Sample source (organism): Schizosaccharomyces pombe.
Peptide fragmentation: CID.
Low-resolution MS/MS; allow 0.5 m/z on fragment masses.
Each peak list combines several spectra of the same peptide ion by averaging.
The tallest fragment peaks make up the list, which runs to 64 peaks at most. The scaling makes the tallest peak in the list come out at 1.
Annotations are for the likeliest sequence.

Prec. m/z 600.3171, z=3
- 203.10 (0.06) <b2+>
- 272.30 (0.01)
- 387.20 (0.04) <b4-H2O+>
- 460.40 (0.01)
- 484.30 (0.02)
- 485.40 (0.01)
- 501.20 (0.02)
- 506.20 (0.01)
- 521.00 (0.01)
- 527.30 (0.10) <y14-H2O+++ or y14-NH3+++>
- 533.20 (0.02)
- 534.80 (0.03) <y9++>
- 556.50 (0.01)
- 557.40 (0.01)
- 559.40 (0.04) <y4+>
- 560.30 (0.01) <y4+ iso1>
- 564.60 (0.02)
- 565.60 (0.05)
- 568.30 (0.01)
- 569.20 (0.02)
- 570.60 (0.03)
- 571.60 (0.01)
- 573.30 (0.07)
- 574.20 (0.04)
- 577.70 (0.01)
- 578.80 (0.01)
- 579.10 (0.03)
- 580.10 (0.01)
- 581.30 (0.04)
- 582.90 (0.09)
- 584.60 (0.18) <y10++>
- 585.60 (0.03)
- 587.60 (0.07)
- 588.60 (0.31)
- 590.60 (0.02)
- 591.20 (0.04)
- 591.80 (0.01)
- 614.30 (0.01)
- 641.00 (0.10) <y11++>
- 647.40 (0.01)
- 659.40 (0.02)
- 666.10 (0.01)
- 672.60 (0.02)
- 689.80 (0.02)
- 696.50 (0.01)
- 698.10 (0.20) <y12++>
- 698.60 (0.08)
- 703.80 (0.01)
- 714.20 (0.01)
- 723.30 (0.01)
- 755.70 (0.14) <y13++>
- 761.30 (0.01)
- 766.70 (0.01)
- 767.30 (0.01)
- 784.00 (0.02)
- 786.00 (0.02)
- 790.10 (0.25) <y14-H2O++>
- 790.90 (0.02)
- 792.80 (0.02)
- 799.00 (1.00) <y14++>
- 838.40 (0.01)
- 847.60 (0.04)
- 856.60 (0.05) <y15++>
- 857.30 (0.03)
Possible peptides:
1. SDSDNIVVALLLM(+15.99)QHK (near certain)
Elemental formula: C77H131N21O26S; Backbone bonds with an ion: 8 of 15; Source protein: Signal recognition particle subunit srp72 (srp72, O59787); Protein's organism: Schizosaccharomyces pombe